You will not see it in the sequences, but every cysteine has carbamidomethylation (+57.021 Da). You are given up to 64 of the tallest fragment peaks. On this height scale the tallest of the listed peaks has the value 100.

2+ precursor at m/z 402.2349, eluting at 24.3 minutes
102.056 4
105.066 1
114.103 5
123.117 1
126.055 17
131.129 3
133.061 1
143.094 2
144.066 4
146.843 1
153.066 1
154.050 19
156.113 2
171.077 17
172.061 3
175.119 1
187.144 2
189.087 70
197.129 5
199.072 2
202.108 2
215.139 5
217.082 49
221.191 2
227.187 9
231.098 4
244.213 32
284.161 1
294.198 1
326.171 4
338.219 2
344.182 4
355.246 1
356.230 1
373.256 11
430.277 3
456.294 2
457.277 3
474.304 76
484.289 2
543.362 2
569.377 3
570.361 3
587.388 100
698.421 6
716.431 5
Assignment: TDILSVR, fair
Measured neutral mass: 802.455 Da
Peak annotations:
102.056 4 n/a
105.066 1 n/a
114.103 5 n/a
123.117 1 n/a
126.055 17 n/a
131.129 3 n/a
133.061 1 n/a
143.094 2 n/a
144.066 4 n/a
146.843 1 n/a
153.066 1 n/a
154.050 19 n/a
156.113 2 n/a
171.077 17 n/a
172.061 3 n/a
175.119 1 y1
187.144 2 n/a
189.087 70 a2
197.129 5 n/a
199.072 2 b2-H2O
202.108 2 n/a
215.139 5 n/a
217.082 49 b2
221.191 2 n/a
227.187 9 n/a
231.098 4 n/a
244.213 32 n/a
284.161 1 n/a
294.198 1 y5^2
326.171 4 n/a
338.219 2 n/a
344.182 4 n/a
355.246 1 n/a
356.230 1 n/a
373.256 11 n/a
430.277 3 n/a
456.294 2 y4-H2O
457.277 3 y4-NH3
474.304 76 y4
484.289 2 n/a
543.362 2 n/a
569.377 3 y5-H2O
570.361 3 y5-NH3
587.388 100 y5
698.421 6 n/a
716.431 5 n/a

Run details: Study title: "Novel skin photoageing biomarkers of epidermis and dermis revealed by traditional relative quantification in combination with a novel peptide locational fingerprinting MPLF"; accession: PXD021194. Species sampled: Homo sapiens. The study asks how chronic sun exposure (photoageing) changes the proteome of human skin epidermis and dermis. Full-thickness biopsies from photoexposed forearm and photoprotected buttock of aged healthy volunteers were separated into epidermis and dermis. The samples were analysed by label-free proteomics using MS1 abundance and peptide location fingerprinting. Conditions of this sample: material: skin epidermis. Proteolysis: trypsin. The instrument in this experiment was Q Exactive; ions were fragmented by HCD.